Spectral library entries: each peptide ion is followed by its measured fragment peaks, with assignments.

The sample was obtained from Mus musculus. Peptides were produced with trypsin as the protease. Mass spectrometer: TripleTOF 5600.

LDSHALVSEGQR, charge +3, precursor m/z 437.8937
157.1124 11
189.0871 11
226.1079 7
288.6420 11 y5++
296.1297 7
305.6754 14
343.1775 14 y3-NH3
360.2032 57 y3
396.9144 11
402.9138 11
412.2122 12 b8++
487.3247 11
489.2471 18 y4
496.2498 22 b10-H2O++
524.2474 14 b5
542.2813 18 y10++
558.2637 22 y5-H2O
576.2765 100 y5
578.3067 14
586.3212 12
595.3236 12
599.7933 14 y11++
600.2888 25
609.3519 11
623.3085 22
637.3347 54 b6
675.3477 11 y6
699.3875 14
708.4168 22
736.4040 18 b7
788.4471 14
823.4760 15
835.3964 7
859.4775 18 y8
876.3847 12
920.5792 7
P(correct): 99%

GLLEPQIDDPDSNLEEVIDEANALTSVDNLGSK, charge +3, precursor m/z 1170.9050
226.1177 9 int(PQ)
234.1497 8
243.1419 15
284.1986 14 b3
291.1699 42 y3
358.1570 11
385.2509 12
404.2542 14 y4
413.2335 46 b4
429.1981 9 int(IDEA)
454.2365 15
501.1994 8
518.2994 17 y5
569.2574 31 int(PQIDD)
616.2880 11 y6-NH3
633.3095 46 y6
638.3429 21 b6
642.2996 8
732.3917 29 y7
751.4359 40 b7
766.3441 9
771.3365 9
781.3186 11
811.3788 10
819.4260 71 y8
848.4257 13
866.4523 19 b8
883.4045 11
884.4022 14
900.3824 9
920.4628 77 y9
921.4885 8
933.4389 12
981.4876 52 b9
997.4822 10
999.4679 11
1015.4904 20
1033.5557 100 y10
1033.9723 12
1084.4803 8
1086.5682 11 y11-H2O
1095.4921 12
1104.5847 38 y11
1114.4630 12
1165.2277 11 parent-NH3+++
1165.6385 9
1197.5627 9
1201.5948 12 y12-NH3
1218.6466 74 y12
1224.5653 12
1227.5094 9
1239.5828 37
1289.6621 40 y13
1353.5684 33
1394.6448 23 b13
1401.6620 9 y14-NH3
1418.7296 15 y14
1452.6315 20
1497.6831 15
1507.7372 38 b14
1507.8094 13
1515.7605 18
1533.7328 51 y15
1549.7317 12 y29++
P(correct): 99%